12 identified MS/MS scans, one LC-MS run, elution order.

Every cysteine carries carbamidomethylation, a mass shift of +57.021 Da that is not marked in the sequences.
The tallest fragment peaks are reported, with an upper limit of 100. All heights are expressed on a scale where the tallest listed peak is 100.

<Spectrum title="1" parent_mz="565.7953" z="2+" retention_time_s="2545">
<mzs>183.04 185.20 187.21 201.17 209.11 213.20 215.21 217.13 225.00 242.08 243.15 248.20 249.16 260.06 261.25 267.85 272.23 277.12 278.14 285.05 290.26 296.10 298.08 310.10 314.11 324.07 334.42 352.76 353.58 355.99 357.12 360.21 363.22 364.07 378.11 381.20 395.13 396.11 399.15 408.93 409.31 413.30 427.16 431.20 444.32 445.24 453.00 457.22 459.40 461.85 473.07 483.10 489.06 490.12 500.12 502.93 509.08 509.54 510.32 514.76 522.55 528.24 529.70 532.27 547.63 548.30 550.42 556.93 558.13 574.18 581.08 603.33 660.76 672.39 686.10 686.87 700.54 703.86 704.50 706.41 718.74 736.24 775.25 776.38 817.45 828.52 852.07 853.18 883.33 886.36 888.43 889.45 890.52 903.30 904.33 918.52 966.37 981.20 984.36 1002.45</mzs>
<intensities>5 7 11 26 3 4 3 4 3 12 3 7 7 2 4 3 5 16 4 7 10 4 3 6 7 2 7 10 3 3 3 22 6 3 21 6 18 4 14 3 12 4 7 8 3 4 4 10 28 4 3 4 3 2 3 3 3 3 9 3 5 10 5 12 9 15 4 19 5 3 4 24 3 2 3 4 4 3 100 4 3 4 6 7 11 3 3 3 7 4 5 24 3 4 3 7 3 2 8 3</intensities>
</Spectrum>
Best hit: [Gln->pyro-Glu]-QTTITAHFTK, 99%
Peak identities: 248.20 (y2) | 395.13 (y3) | 532.27 (y4) | 603.33 (y5) | 704.50 (y6) | 352.76 (y6++) | 817.45 (y7) | 918.52 (y8) | 314.11 (b3) | 427.16 (b4) | 528.24 (b5) | 883.33 (b8) | 378.11 (y3-NH3) | 296.10 (b3-H2O) | 399.15 (a4) | 409.31 (y7++ or b4-H2O) | 510.32 (y9++ or b5-H2O) | 556.93 (precursor-H2O++) | 396.11 (y3 M+1)

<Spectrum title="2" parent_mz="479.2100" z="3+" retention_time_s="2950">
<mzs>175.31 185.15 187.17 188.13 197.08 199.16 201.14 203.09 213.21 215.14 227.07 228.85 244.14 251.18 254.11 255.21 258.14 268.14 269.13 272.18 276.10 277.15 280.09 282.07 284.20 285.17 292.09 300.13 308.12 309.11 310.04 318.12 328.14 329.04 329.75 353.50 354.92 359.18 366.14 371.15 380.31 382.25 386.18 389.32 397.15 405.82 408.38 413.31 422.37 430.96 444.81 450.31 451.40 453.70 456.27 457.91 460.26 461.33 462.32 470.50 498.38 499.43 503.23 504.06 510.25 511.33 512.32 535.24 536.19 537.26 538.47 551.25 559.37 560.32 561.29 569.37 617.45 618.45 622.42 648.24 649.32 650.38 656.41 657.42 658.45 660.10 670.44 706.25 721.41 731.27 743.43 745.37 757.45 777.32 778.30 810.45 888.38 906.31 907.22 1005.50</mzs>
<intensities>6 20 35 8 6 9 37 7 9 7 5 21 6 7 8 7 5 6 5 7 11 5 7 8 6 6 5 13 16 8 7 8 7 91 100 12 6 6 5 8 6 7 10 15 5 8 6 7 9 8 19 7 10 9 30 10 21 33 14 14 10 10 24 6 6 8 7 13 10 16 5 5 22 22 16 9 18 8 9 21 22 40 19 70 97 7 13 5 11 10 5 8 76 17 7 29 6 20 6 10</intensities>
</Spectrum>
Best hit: DSDLVEAFHCDK, 90%
Peak identities: 559.37 (y4) | 706.25 (y5) | 777.32 (y6) | 389.32 (y6++) | 906.31 (y7) | 453.70 (y7++) | 1005.50 (y8) | 503.23 (y8++) | 617.45 (y10++) | 203.09 (b2) | 318.12 (b3) | 244.14 (y2-H2O) | 300.13 (b3-H2O) | 778.30 (y6 M+1) | 907.22 (y7 M+1)

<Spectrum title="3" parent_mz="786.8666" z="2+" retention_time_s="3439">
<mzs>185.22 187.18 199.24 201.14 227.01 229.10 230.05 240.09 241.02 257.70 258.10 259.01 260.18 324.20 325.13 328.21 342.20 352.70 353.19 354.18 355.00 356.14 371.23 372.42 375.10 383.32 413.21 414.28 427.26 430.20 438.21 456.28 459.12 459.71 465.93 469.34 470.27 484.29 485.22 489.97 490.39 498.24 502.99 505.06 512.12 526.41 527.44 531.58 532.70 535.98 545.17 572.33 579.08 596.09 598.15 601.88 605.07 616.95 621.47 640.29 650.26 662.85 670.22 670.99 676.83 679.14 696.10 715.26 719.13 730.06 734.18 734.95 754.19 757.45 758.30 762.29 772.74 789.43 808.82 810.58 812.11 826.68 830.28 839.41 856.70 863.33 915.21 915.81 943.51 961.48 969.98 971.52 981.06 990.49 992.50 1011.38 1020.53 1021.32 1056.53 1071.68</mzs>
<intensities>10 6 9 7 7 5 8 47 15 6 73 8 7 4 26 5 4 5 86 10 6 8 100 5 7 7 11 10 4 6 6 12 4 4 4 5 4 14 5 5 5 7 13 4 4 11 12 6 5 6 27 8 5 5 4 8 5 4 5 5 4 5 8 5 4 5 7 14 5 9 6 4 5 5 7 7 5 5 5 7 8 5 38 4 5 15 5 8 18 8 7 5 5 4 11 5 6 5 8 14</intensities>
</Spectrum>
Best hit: EQLLPEEEDDDLK, 99%
Peak identities: 260.18 (y2) | 490.39 (y4) | 863.33 (y7) | 992.50 (y8) | 545.17 (y9++) | 601.88 (y10++) | 258.10 (b2) | 371.23 (b3) | 484.29 (b4) | 839.41 (b7) | 240.09 (b2-H2O) | 353.19 (b3-H2O) | 230.05 (a2) | 456.28 (a4) | 372.42 (b3 M+1) | 485.22 (b4 M+1)

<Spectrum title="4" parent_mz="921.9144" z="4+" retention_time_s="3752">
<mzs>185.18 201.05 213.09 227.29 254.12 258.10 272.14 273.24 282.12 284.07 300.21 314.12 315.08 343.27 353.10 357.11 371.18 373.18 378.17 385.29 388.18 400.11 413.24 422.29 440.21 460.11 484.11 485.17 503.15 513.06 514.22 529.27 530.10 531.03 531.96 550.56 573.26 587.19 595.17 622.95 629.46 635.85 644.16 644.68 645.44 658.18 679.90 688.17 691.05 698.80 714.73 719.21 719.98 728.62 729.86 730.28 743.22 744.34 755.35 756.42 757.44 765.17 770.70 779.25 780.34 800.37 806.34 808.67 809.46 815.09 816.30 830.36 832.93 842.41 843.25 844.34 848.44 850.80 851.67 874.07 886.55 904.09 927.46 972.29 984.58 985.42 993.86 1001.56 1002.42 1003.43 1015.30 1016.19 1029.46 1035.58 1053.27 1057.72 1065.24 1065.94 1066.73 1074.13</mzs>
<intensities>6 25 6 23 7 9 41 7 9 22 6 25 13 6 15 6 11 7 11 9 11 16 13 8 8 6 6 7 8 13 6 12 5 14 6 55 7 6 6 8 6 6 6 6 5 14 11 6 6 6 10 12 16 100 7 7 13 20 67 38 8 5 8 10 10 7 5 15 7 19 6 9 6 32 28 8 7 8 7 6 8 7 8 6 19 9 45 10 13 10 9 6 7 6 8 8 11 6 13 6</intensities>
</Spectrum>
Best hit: AELVCLSGPHPVPEAAAPEGSCPDSGPCSPEEQPR, 99%
Peak identities: 272.14 (y2) | 400.11 (y3) | 529.27 (y4) | 658.18 (y5) | 755.35 (y6) | 842.41 (y7) | 1002.42 (y8) | 550.56 (y9++) | 728.62 (y13++) | 993.86 (y18++) | 201.05 (b2) | 314.12 (b3) | 413.24 (b4) | 573.26 (b5) | 830.36 (b8) | 927.46 (b9) | 815.09 (b16++) | 1035.58 (b21++) | 254.12 (y2-H2O) | 530.10 (y4 M+1) | 756.42 (y6 M+1) | 1003.43 (y8 M+1)

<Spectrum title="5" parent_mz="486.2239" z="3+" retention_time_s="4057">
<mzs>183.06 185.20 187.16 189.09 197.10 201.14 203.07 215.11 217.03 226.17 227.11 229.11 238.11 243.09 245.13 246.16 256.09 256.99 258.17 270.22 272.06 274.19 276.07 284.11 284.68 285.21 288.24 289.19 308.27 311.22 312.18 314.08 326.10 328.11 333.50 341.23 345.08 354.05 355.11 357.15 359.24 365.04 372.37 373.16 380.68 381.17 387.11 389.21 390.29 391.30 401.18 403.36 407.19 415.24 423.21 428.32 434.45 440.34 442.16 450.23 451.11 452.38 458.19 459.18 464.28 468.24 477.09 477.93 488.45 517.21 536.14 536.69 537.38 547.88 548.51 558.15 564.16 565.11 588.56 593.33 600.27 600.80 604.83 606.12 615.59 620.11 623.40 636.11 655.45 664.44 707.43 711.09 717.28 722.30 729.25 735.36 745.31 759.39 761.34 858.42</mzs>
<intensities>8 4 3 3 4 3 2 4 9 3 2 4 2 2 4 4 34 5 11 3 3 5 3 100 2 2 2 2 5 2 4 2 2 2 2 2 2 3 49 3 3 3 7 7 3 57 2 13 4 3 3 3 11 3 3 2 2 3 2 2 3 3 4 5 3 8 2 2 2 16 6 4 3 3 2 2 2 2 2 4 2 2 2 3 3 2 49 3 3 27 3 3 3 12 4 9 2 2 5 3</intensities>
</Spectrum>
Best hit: FCGVEAAVSEMTR, 99%
Peak identities: 407.19 (y3) | 623.40 (y5) | 722.30 (y6) | 464.28 (b4) | 593.33 (b5) | 664.44 (b6) | 735.36 (b7) | 258.17 (y2-H2O) | 389.21 (y3-H2O) | 517.21 (b10-H2O++ or b10-NH3++)

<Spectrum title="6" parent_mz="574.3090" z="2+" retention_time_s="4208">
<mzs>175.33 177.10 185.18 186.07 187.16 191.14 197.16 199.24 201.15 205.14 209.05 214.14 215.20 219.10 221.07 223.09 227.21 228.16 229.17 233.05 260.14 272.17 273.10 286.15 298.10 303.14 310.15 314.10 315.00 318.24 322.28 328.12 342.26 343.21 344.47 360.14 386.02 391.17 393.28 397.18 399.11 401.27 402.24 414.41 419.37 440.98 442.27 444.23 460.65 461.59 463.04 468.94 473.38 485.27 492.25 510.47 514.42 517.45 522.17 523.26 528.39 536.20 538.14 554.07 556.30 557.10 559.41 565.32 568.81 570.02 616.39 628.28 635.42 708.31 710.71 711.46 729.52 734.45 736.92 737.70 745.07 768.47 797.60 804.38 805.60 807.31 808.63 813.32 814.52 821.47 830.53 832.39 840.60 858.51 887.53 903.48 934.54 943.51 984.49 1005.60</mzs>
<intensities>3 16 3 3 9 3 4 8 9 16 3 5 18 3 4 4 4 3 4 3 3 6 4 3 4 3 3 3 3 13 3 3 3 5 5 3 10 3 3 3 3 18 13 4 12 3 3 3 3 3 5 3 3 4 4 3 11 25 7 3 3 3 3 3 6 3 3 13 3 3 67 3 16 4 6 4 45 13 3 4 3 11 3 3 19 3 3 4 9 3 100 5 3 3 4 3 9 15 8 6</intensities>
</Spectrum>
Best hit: AAAEAVLEAFR, 90%
Peak identities: 322.28 (y2) | 393.28 (y3) | 522.17 (y4) | 635.42 (y5) | 318.24 (y5++) | 734.45 (y6) | 805.60 (y7) | 934.54 (y8) | 1005.60 (y9) | 214.14 (b3) | 343.21 (b4) | 565.32 (precursor-H2O++) | 523.26 (y4 M+1)

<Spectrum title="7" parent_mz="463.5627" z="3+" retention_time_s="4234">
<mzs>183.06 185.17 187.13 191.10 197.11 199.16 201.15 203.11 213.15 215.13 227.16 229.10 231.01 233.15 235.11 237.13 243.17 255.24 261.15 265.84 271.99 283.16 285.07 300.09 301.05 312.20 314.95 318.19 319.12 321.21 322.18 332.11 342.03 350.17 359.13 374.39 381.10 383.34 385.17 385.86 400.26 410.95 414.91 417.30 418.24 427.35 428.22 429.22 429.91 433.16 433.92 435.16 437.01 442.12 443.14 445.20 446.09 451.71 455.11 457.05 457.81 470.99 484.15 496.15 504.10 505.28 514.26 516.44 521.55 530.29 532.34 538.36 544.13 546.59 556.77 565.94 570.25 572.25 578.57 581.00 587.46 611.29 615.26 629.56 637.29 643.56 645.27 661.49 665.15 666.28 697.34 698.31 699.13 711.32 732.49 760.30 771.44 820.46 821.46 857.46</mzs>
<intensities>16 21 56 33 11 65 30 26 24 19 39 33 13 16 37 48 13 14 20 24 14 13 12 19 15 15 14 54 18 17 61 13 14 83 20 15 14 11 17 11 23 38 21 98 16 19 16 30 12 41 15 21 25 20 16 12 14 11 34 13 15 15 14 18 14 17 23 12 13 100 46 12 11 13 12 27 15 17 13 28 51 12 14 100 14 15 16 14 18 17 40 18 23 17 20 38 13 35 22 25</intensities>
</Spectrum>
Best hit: DSDDVPMVLVGNK, 99%
Peak identities: 261.15 (y2) | 417.30 (y4) | 530.29 (y5) | 629.56 (y6) | 857.46 (y8) | 203.11 (b2) | 433.16 (b4) | 532.34 (b5) | 318.19 (y3 or b3) | 760.30 (b7 or y7) | 418.24 (y4 M+1)

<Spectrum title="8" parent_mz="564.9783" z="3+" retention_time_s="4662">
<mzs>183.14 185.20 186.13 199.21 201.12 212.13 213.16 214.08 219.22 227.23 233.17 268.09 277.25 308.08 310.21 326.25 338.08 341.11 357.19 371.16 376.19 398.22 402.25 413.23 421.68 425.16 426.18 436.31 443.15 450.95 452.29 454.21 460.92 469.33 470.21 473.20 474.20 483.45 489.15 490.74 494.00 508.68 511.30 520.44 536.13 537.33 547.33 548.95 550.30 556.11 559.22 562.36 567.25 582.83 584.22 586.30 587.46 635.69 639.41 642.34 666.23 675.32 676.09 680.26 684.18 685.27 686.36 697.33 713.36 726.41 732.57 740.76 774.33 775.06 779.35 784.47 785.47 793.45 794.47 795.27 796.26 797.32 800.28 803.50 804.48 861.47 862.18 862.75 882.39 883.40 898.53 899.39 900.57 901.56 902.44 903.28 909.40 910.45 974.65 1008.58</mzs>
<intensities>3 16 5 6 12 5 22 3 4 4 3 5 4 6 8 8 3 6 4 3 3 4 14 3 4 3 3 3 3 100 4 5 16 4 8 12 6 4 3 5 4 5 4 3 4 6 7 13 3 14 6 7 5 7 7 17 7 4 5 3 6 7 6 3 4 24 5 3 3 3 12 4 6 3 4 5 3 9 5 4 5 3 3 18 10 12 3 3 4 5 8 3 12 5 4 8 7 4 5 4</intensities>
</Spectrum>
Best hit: IVIPNEENVVIYYK, 99%
Peak identities: 310.21 (y2) | 473.20 (y3) | 586.30 (y4) | 685.27 (y5) | 784.47 (y6) | 898.53 (y7) | 213.16 (b2) | 326.25 (b3) | 537.33 (b5) | 909.40 (b8) | 1008.58 (b9) | 185.20 (a2) | 587.46 (y4 M+1) | 686.36 (y5 M+1) | 785.47 (y6 M+1) | 899.39 (y7 M+1) | 910.45 (b8 M+1)

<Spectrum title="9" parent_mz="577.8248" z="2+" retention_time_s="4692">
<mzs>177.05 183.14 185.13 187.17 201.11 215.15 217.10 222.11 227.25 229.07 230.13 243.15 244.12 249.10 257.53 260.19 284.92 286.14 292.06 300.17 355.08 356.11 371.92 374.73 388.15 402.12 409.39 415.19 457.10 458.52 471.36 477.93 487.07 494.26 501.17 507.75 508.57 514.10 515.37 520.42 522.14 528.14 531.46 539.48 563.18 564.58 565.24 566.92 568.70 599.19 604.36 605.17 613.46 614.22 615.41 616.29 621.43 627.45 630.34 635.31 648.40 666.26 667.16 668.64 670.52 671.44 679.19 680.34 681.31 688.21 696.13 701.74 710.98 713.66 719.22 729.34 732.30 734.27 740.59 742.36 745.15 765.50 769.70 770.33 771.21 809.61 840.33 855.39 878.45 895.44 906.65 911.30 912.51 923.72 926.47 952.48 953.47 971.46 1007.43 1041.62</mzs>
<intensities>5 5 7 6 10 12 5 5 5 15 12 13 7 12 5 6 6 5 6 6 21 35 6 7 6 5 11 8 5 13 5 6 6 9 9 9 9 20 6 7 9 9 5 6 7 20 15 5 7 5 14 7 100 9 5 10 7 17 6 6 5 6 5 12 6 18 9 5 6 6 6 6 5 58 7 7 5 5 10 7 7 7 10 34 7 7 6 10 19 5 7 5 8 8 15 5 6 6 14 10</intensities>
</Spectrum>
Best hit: LDADIIPELR, 90%
Peak identities: 514.10 (y4) | 627.45 (y5) | 740.59 (y6) | 855.39 (y7) | 926.47 (y8) | 1041.62 (y9) | 229.07 (b2) | 300.17 (b3) | 415.19 (b4) | 528.14 (b5) | 201.11 (a2)

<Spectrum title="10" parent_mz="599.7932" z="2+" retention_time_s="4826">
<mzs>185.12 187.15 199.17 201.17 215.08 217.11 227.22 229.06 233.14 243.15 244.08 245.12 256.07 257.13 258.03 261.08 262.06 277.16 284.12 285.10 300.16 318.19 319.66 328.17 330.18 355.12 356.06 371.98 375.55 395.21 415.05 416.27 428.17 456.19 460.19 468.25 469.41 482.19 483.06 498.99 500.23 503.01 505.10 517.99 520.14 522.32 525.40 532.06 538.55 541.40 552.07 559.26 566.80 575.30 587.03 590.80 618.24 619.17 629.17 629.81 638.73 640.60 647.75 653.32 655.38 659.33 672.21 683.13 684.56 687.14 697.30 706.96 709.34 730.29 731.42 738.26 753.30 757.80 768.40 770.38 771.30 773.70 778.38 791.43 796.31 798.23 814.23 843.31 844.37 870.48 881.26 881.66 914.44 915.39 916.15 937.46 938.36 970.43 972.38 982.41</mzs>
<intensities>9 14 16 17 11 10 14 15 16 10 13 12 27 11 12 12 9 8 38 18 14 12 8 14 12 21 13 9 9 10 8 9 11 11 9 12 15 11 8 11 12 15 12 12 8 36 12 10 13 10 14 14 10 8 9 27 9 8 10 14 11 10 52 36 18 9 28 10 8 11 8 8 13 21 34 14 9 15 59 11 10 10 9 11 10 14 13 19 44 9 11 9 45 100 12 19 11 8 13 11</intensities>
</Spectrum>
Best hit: ESTLDMFLSR, 99%
Peak identities: 522.32 (y4) | 653.32 (y5) | 768.40 (y6) | 881.66 (y7) | 982.41 (y8) | 217.11 (b2) | 318.19 (b3) | 937.46 (b8) | 199.17 (b2-H2O) | 300.16 (b3-H2O) | 659.33 (b6-H2O) | 590.80 (precursor-H2O++) | 938.36 (b8 M+1)

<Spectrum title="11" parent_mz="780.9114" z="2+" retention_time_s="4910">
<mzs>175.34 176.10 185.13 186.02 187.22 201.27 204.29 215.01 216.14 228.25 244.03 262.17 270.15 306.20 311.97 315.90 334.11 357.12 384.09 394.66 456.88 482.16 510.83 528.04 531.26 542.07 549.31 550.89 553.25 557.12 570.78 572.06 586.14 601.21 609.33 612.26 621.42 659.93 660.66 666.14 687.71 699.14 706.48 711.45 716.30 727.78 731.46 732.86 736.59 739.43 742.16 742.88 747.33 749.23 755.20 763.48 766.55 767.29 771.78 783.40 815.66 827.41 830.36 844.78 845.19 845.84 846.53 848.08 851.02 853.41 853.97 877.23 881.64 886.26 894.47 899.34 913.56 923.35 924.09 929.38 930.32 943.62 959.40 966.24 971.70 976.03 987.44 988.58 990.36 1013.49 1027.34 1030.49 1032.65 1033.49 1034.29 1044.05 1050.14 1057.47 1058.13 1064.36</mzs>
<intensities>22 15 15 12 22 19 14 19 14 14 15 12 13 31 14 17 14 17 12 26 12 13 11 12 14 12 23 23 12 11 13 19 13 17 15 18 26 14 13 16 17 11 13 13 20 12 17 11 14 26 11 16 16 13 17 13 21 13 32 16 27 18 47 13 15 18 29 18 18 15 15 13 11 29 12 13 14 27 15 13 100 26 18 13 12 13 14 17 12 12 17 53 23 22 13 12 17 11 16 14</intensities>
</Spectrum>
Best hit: SSLNESLGLEDLVGK, 90%
Peak identities: 204.29 (y2) | 830.36 (y8) | 943.62 (y9) | 731.46 (b7) | 270.15 (b3-H2O) | 384.09 (b4-H2O) | 601.21 (b6-NH3) | 531.26 (b5 or y5) | 1013.49 (b10-NH3 or y10-NH3) | 1030.49 (y10 or b10) | 771.78 (precursor-H2O++)

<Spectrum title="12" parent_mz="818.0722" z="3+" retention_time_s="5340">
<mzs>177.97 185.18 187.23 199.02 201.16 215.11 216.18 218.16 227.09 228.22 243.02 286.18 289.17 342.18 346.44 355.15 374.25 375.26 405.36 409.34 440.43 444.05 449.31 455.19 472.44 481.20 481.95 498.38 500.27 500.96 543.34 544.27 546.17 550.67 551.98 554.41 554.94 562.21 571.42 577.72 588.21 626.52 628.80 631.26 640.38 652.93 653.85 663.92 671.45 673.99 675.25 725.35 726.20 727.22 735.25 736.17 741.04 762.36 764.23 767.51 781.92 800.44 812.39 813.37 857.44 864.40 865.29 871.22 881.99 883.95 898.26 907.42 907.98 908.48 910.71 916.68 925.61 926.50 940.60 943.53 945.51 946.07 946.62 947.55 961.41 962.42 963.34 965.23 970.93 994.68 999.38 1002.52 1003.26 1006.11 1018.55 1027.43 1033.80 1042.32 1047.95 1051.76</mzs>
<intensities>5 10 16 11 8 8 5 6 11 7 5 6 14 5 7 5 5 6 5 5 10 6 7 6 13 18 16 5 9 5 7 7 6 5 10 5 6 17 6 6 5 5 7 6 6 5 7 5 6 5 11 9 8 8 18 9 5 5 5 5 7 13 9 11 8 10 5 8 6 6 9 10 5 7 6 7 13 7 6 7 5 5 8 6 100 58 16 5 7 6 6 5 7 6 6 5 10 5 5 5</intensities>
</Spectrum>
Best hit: LVVHLYSLCQMFPESASDSIR, 99%
Peak identities: 375.26 (y3) | 289.17 (y5++) | 735.25 (y7) | 864.40 (y8) | 961.41 (y9) | 481.20 (y9++) | 449.31 (b4) | 562.21 (b5) | 725.35 (b6) | 925.61 (b8) | 675.25 (y12-H2O++) | 907.42 (b8-H2O) | 185.18 (a2) | 736.17 (y7 M+1) | 865.29 (y8 M+1) | 926.50 (b8 M+1) | 962.42 (y9 M+1)

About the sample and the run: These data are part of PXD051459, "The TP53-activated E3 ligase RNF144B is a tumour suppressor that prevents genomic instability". Sample source (organism): Mus musculus. The study asks which proteins the TP53 target E3 ubiquitin ligase RNF144B controls during suppression of transformation. Oncogene-expressing (E1A and HRas G12V) mouse embryonic fibroblasts carrying a control shRNA against Renilla luciferase or an shRNA against Rnf144b were compared by label-free steady-state proteomics in three biological replicates each. Sample conditions: material: oncogene-expressing (E1A, HRas G12V) mouse embryonic fibroblasts; genotype: Rnf144b knockdown (shRNA); medium: DMEM with 10% FBS. Proteolytic enzyme: trypsin. The instrument was Orbitrap Eclipse, and the fragmentation method was HCD. Fragment masses are of low resolution, good to about 0.5 m/z.